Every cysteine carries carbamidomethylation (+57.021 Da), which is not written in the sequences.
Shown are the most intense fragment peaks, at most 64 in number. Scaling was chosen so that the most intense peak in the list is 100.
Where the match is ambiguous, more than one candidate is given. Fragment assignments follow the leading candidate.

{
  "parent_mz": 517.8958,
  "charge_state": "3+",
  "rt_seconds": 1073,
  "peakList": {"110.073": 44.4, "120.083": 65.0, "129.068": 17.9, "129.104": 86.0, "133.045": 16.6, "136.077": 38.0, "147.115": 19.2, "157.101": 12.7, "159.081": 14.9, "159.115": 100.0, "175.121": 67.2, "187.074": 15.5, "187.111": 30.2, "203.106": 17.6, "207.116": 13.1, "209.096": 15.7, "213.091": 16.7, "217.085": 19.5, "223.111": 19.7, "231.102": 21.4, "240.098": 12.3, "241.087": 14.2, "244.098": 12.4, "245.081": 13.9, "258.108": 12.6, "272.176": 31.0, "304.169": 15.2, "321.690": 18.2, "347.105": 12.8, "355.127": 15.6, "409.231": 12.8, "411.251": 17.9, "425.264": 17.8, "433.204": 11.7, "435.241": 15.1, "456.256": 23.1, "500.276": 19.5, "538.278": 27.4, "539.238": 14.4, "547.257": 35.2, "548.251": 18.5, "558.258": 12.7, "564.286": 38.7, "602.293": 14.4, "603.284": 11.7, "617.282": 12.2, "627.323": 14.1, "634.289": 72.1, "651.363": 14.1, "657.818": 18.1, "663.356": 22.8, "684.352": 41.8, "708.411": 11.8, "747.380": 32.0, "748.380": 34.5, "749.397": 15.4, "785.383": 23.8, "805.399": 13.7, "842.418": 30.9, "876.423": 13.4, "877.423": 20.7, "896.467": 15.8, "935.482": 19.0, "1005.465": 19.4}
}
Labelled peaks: y1 +R 175.121, y3 +HI 425.264, y5 +SD 627.323, y6 +G 684.352, y7 +T 785.383, y8 +G 842.418, y11^2+ +ESF 603.284, b3 +CGE 347.105, a1 133.045, H immonium 110.073, F immonium 120.083
Top hit: CGEESFGTGSDHIR [80%] / CGEESFGTGSDHLR [20%]
Leucine and isoleucine cannot be told apart here.
Observed mass: 1550.666 Da

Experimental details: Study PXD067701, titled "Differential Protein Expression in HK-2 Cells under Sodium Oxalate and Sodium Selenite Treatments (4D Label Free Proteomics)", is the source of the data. This sample is of Homo sapiens origin. The sample: strain: HK-2; material: cells. Peptides were generated by digestion with trypsin. Precursors were fragmented using HCD; instrument: Q Exactive.